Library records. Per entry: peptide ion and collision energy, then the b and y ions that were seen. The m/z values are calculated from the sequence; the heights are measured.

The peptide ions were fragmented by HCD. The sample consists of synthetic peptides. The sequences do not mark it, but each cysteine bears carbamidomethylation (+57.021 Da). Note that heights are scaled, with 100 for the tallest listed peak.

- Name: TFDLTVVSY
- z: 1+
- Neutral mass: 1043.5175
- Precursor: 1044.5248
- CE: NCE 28
182.081|3 y_1
249.123|12 b_2
269.113|17 y_2
364.150|100 b_3
368.182|7 y_3
477.234|38 b_4
578.282|50 b_5
677.350|55 b_6
776.419|27 b_7
863.451|17 b_8

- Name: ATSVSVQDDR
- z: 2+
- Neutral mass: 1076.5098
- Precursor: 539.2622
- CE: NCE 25
173.092|16 b_2
175.119|3 y_1
260.124|4 b_3
290.146|4 y_2
359.193|8 b_4
360.170|3 y_6²⁺
405.173|6 y_3
409.704|3 y_7²⁺
446.225|5 b_5
453.220|14 y_8²⁺
503.744|6 y_9²⁺
533.231|28 y_4
632.300|21 y_5
719.332|100 y_6
818.400|15 y_7
905.432|42 y_8

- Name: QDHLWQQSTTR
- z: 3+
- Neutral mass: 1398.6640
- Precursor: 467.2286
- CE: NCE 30
175.119|25 y_1
276.167|16 y_2
340.661|8 b_5²⁺
377.214|32 y_3
381.152|17 b_3
404.690|9 b_6²⁺
464.246|100 y_4
494.236|24 b_4
592.305|71 y_5
636.310|5 y_10²⁺
680.315|30 b_5
720.363|18 y_6
808.374|17 b_6

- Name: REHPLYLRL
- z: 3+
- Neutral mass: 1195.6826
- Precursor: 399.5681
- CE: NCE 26
212.109|12 b_3²⁺
260.635|8 b_4²⁺
286.151|9 b_2
288.203|3 y_2
317.177|5 b_5²⁺
387.747|52 y_6²⁺
398.709|2 b_6²⁺
401.287|10 y_3
423.210|100 b_3
564.350|85 y_4
633.347|2 b_5
677.434|35 y_5
774.487|16 y_6

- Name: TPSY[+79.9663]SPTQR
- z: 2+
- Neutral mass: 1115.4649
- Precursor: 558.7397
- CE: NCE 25
175.119|3 y_1
199.108|12 b_2
286.140|2 b_3
303.178|2 y_2
459.689|17 y_7²⁺
501.278|10 y_4
508.216|100 y_8²⁺
529.169|5 b_4
588.310|18 y_5
616.201|3 b_5
831.340|9 y_6
918.372|27 y_7
1015.424|3 y_8

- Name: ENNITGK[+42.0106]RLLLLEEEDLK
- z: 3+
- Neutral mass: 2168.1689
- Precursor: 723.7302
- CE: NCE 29
147.113|7 y_1
244.093|13 b_2
260.197|19 y_2
358.136|14 b_3
375.224|4 y_3
471.220|4 b_4
478.251|2 b_8²⁺
504.266|5 y_4
534.793|2 b_9²⁺
591.336|2 b_10²⁺
633.309|8 y_5
685.898|5 y_11²⁺
762.352|16 y_6
770.951|4 y_12²⁺
799.462|33 y_13²⁺
849.985|100 y_14²⁺
875.436|21 y_7
906.527|17 y_15²⁺
963.549|18 y_16²⁺
988.520|18 y_8
1020.570|2 y_17²⁺
1101.604|4 y_9
1181.664|1 b_10
1214.688|1 y_10
1294.748|1 b_11

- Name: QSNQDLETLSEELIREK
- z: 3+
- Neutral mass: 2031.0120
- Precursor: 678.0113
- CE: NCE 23
216.098|6 b_2
330.141|19 b_3
502.275|12 y_8²⁺
558.817|6 y_9²⁺
609.340|31 y_10²⁺
673.862|56 y_11²⁺
730.404|56 y_12²⁺
787.917|100 y_13²⁺
851.947|25 y_14²⁺
908.968|31 y_15²⁺
952.484|19 y_16²⁺

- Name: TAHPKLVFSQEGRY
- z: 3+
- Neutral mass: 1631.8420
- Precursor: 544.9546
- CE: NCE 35
173.092|10 b_2
182.081|14 y_1
310.151|74 b_3
324.695|4 b_6²⁺
326.656|1 y_5²⁺
338.182|2 y_2
370.172|2 y_6²⁺
374.229|7 b_7²⁺
395.204|48 y_3
443.706|3 y_7²⁺
447.763|2 b_8²⁺
524.246|58 y_4
535.299|8 b_5
555.309|1 b_10²⁺
613.830|6 y_10²⁺
648.383|11 b_6
652.305|46 y_5
662.356|20 y_11²⁺
730.886|5 y_12²⁺
739.337|100 y_6
747.451|16 b_7
886.405|61 y_7
894.520|3 b_8
985.474|20 y_8
1098.558|21 y_9
1226.653|5 y_10
1323.706|2 y_11

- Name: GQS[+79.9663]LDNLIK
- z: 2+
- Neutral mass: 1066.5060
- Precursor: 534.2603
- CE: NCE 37
147.113|100 y_1
186.087|38 b_2
260.197|50 y_2
373.281|14 y_3
487.324|30 y_4
602.351|65 y_5
715.435|29 y_6
882.433|7 y_7

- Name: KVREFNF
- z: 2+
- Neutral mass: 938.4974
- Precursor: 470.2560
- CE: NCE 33
166.086|100 y_1
280.129|13 y_2
330.695|11 b_5²⁺
384.272|8 b_3
387.716|23 b_6²⁺
513.314|15 b_4
660.383|38 b_5
712.341|52 y_5
774.426|72 b_6
811.410|71 y_6